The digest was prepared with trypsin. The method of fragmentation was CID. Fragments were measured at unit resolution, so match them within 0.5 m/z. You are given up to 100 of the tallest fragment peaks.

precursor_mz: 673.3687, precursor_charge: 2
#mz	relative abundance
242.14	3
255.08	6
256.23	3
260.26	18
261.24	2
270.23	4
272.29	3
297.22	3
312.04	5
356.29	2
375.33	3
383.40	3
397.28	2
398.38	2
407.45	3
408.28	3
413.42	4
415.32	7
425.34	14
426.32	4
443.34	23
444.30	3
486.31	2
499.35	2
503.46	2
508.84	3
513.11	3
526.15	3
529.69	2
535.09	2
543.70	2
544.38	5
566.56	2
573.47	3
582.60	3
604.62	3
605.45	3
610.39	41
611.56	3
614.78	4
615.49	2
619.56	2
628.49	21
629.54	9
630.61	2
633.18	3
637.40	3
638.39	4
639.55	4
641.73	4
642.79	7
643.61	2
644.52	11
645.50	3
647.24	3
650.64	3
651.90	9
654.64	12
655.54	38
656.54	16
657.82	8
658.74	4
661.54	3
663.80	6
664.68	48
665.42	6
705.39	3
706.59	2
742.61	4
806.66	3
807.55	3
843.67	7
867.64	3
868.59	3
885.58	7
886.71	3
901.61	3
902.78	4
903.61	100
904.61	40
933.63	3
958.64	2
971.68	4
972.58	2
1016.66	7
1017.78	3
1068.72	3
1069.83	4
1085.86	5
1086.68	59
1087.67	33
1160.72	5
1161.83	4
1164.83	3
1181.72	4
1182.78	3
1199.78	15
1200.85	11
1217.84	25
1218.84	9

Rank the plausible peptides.
KGGSLPTTTQDLK
Estimated probability: 99%

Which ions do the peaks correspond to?
903.61 = y8 | 1086.68 = b11 | 664.68 = p-H2O 2+ | 904.61 = y8 13C | 1087.67 = b11 13C | 1217.84 = y12 | 443.34 = b5 | 260.26 = y2 | 1199.78 = b12 | 425.34 = b5-H2O | 1200.85 = b12 13C | 1218.84 = y12 13C | 843.67 = b9 | 1016.66 = y9 | 885.58 = y8-H2O | 1160.72 = y11 | 742.61 = b8 | 971.68 = b10 | 1181.72 = b12-H2O | 1161.83 = y11 13C | 886.71 = y8-H2O 13C | 1068.72 = b11-H2O | 444.30 = b5 13C | 1017.78 = y9 13C | 375.33 = y3 | 503.46 = y4 | 972.58 = b10 13C

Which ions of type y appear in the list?
y2, y3, y4, y8, y9, y11 and y12.

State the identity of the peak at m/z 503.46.
The ion y4 accounts for m/z 503.46: the last 4 residues (QDLK), charge 1+.